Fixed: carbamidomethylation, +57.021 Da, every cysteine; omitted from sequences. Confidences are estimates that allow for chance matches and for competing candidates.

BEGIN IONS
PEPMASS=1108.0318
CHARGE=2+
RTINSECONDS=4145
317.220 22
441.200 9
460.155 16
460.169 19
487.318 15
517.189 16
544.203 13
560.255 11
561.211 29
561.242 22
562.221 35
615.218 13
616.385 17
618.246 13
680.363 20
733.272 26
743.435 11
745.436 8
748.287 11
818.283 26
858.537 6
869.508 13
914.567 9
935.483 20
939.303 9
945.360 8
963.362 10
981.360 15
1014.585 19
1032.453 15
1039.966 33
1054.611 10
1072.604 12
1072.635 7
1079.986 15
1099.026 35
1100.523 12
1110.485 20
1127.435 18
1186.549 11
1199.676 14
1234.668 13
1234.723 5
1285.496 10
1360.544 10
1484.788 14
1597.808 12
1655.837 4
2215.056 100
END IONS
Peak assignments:
317.220	y3
487.318	y5
743.435	y8
1014.585	y11
1234.668	y13
1597.808	y16
935.483	y19 2+
460.169	b4
561.211	b5
618.246	b6
733.272	b7
981.360	b9
963.362	b9-H2O
1285.496	b12-NH3
1099.026	parent-H2O 2+
Peptide matches:
#1 DTENTGDTFYGTGIQAGAVLGK (confidence 0.90)
Modifications: none
Theoretical neutral mass: 2214.0441 Da
Explained intensity: 32%
Bonds covered: 10 of 21
From protein: Iron complex outermembrane recepter protein (SAMN05444388_102383, A0A1M5J4K2)
Protein's organism: Flavobacterium johnsoniae
Neutral mass: 2214.049 Da

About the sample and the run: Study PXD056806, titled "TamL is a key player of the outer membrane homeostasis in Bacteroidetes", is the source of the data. Sample organism: Flavobacterium johnsoniae. Experimental condition: medium: CYE medium. Protease: trypsin. Tandem mass spectra were obtained on timsTOF Pro.